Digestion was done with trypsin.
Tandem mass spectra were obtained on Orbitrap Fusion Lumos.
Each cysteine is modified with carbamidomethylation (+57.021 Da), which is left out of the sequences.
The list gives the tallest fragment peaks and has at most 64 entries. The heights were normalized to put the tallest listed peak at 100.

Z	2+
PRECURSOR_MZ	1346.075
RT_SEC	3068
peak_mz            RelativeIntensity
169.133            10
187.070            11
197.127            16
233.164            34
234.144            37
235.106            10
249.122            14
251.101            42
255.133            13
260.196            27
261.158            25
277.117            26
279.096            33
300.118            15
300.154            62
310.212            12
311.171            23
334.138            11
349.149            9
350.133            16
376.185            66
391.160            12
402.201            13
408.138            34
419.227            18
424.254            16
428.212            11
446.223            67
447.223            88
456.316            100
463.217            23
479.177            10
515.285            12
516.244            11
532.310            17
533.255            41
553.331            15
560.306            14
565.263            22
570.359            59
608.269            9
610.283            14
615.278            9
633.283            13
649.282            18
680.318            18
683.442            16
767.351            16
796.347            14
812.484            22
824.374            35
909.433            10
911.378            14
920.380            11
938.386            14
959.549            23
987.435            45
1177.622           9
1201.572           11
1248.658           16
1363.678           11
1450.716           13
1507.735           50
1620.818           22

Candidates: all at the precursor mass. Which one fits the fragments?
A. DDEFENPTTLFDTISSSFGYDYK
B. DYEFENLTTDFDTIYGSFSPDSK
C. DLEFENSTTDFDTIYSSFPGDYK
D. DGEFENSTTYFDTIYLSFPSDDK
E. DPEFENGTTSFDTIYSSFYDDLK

Selected: B, DYEFENLTTDFDTIYGSFSPDSK. Matched b and y ion counts: 0 for A, 11 for B, 0 for C, 0 for D and 1 for E.

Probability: 99%
Peak labels: 446.223 y4, 987.435 y9, 251.101 a2, 533.255 y5, 234.144 y2, 824.374 y8, 408.138 b3, 279.096 b2, 680.318 y6, 767.351 y7, 300.118 int SPD, 911.378 b7, 391.160 int FEN, 1201.572 y11, 428.212 y4-H2O, 479.177 int TDFD